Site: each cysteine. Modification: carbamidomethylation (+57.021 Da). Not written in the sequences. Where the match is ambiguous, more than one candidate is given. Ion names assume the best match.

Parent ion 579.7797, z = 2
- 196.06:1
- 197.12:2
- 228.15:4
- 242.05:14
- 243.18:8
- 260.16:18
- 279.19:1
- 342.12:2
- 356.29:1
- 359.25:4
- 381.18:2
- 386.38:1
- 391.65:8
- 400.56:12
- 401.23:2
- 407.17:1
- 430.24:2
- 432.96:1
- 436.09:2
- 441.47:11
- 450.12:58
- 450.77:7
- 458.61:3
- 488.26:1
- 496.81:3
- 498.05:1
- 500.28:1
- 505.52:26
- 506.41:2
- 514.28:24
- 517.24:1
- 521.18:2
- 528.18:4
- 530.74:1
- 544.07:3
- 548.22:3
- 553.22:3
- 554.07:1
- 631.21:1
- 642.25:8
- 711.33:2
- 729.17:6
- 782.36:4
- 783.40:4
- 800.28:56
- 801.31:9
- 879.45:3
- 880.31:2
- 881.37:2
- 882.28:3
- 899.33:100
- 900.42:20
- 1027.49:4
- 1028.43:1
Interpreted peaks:
ion	m/z
y2	260.16
y3	359.25
y4	430.24
b4	528.18
b5	642.25
b6	729.17
b7	800.28
b7++	400.56
b8	899.33
b8++	450.12
b9	1027.49
b9++	514.28
y2-H2O	242.05
y3-NH3	342.12
b7-H2O	782.36
b7-NH3	783.40
b8-NH3	882.28
b7 M+1	801.31
b8 M+1	900.42
b9 M+1	1028.43
Possible peptides:
1. HQDFNSAVQL (99%)
Mods: none
Calculated mass: 1157.5465 Da
Precursor error: -1.5 ppm
Intensity explained: 76%
Bonds covered: 6 of 9
From protein: Prothrombin (F2, P00734)
Taxon: Homo sapiens
Precursor neutral mass: 1157.545 Da

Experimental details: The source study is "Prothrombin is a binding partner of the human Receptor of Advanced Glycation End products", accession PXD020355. Species: Homo sapiens. Conditions of this sample: material: plasma; extract: pull-down eluate, SDS-PAGE gel band, trypsin and chymotrypsin in-gel digest; fraction: gel spot 63. Digestion protease: trypsin. Fragment spectra were generated by CID and measured on LTQ Orbitrap. Fragment tolerance: 0.5 m/z.